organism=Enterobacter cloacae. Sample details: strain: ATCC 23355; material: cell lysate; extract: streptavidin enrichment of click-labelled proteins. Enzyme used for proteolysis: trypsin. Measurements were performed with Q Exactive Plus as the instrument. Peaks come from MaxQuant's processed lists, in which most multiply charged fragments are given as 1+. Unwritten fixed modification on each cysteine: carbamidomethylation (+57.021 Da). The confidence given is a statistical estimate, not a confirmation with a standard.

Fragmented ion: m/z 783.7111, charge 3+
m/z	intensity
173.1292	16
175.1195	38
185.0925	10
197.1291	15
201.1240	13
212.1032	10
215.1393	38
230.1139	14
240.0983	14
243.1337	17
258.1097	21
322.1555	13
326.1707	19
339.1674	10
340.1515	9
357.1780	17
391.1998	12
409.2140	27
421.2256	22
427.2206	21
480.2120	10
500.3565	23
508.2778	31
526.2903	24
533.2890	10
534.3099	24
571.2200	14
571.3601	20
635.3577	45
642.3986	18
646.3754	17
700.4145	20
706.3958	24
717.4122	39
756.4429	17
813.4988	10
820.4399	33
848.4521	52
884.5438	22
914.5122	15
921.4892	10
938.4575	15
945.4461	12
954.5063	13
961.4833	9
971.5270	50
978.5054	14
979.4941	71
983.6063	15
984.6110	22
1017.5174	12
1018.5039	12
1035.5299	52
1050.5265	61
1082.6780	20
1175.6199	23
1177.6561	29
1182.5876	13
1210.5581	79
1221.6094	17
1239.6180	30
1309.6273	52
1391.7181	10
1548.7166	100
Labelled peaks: {"175.1195": "y1 +R", "322.1555": "y2 +M[Oxidation]", "421.2256": "y3 +V", "534.3099": "y4 +L", "635.3577": "y5 +T", "706.3958": "y6 +A", "820.4399": "y7 +N", "921.4892": "y8 +T", "978.5054": "y9 +G", "1035.5299": "y10 +G", "1182.5876": "y11 +F", "1239.6180": "y12 +G", "243.1337": "b2 +EL", "571.3601": "y5-CH4SO", "642.3986": "y6-CH4SO", "756.4429": "y7-CH4SO", "914.5122": "y9-CH4SO", "961.4833": "y9-NH3", "971.5270": "y10-CH4SO", "1017.5174": "y10-H2O", "1018.5039": "y10-NH3", "1175.6199": "y12-CH4SO", "1221.6094": "y12-H2O", "326.1707": "b3-H2O", "427.2206": "b4-H2O", "526.2903": "b5-H2O", "945.4461": "b9-H2O", "215.1393": "a2"}
Sequence: ELTTVMSNSFGFGGTNATLVM[Oxidation]R (prob. 0.99)
PTMs: oxidation on M21 | Molecular formula: C100H161N27O34S2 | Bond coverage: 13 of 21 | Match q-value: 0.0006 | Neutral mass: 2348.111 Da